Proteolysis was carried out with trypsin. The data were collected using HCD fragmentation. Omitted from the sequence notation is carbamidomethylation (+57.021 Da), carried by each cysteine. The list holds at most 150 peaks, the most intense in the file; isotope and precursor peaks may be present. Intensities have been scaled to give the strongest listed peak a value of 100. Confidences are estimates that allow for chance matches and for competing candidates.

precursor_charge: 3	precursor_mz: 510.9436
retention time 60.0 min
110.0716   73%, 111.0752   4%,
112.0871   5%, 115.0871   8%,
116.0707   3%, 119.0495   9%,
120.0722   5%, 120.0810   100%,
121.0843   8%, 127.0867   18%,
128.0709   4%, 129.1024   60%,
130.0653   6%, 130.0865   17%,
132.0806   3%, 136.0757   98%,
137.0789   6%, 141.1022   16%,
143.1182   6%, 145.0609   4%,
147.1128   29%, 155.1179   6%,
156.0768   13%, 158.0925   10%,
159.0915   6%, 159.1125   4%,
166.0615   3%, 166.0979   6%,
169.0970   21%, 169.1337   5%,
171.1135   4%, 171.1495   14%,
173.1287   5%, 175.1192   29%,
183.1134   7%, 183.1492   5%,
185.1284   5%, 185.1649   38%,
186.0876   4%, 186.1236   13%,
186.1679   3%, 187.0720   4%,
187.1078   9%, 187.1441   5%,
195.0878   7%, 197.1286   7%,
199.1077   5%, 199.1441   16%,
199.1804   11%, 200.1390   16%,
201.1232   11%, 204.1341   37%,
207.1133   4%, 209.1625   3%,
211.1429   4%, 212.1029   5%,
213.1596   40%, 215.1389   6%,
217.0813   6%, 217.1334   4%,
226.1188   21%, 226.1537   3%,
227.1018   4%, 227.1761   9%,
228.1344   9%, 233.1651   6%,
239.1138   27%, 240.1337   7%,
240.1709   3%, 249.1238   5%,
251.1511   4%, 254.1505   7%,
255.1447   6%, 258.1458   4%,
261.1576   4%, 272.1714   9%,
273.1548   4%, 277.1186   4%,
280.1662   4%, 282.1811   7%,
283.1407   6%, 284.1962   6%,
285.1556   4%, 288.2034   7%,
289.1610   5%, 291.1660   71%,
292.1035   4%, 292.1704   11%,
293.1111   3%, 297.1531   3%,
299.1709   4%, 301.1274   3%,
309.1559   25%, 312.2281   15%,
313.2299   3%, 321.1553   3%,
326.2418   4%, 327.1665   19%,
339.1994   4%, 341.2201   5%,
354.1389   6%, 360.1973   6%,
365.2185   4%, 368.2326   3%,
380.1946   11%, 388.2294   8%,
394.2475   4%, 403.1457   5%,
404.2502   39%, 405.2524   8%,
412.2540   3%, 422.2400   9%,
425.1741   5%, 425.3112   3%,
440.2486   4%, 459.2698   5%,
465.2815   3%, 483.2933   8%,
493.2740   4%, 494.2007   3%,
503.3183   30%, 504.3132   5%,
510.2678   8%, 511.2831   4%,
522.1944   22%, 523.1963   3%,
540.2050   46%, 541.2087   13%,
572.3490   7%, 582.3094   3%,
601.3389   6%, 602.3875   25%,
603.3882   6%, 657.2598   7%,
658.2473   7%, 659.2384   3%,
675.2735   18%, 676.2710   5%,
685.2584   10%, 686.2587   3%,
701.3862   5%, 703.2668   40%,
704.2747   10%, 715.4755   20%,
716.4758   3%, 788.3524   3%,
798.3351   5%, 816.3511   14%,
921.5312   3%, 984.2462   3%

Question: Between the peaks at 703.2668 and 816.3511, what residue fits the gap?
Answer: The gap amounts to 113.0843; the matching residue is leucine or isoleucine (L/I) at residue mass 113.0841.

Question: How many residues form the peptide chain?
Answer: A total of 14 residues.

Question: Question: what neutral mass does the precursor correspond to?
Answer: 1529.809 Da = 3 × (m/z − 1.00728).

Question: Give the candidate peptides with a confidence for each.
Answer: HTDADYILVVLSGK
How sure: 0.99

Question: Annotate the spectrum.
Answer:
| m/z | ion |
|---|---|
| 110.0716 | immonium H |
| 111.0752 | immonium H isotope |
| 129.1024 | y1-18 |
| 130.0865 | y1-17 |
| 136.0757 | immonium Y |
| 137.0789 | immonium Y isotope |
| 145.0609 | internal-SG |
| 147.1128 | y1 |
| 171.1495 | internal-VV-28 |
| 173.1287 | internal-LS-28 |
| 183.1134 | internal-LS-18 |
| 185.1649 | internal-LV-28 |
| 186.1236 | y2-18 |
| 186.1679 | internal-LV-28 isotope |
| 187.0720 | internal-DA |
| 187.1078 | y2-17 |
| 199.1441 | internal-VV |
| 199.1804 | internal-IL-28 |
| 201.1232 | internal-LS |
| 204.1341 | y2 |
| 213.1596 | internal-LV |
| 217.0813 | internal-TD |
| 227.1761 | internal-IL |
| 239.1138 | b2 |
| 240.1337 | internal-LSG-18 |
| 258.1458 | internal-LSG |
| 273.1548 | y3-18 |
| 291.1660 | y3 |
| 292.1704 | y3 isotope |
| 312.2281 | internal-LVV |
| 313.2299 | internal-LVV isotope |
| 326.2418 | internal-ILV |
| 354.1389 | b3 |
| 403.1457 | internal-TDAD |
| 404.2502 | y4 |
| 405.2524 | y4 isotope |
| 425.1741 | b4 |
| 425.3112 | internal-ILVV |
| 503.3183 | y5 |
| 522.1944 | b5-18 |
| 523.1963 | b5-18 isotope |
| 540.2050 | b5 |
| 541.2087 | b5 isotope |
| 602.3875 | y6 |
| 603.3882 | y6 isotope |
| 675.2735 | a6 |
| 676.2710 | a6 isotope |
| 685.2584 | b6-18 |
| 686.2587 | b6-18 isotope |
| 703.2668 | b6 |
| 704.2747 | b6 isotope |
| 715.4755 | y7 |
| 716.4758 | y7 isotope |
| 788.3524 | a7 |
| 798.3351 | b7-18 |
| 816.3511 | b7 |

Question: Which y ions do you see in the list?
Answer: y1, y2, y3, y4, y5, y6 and y7.

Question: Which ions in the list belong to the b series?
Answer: b2, b3, b4, b5, b6 and b7.

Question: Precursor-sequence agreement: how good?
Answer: The deviation from the calculated m/z of 510.9436 is 0.0 ppm.

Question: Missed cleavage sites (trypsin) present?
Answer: Missed cleavages: none.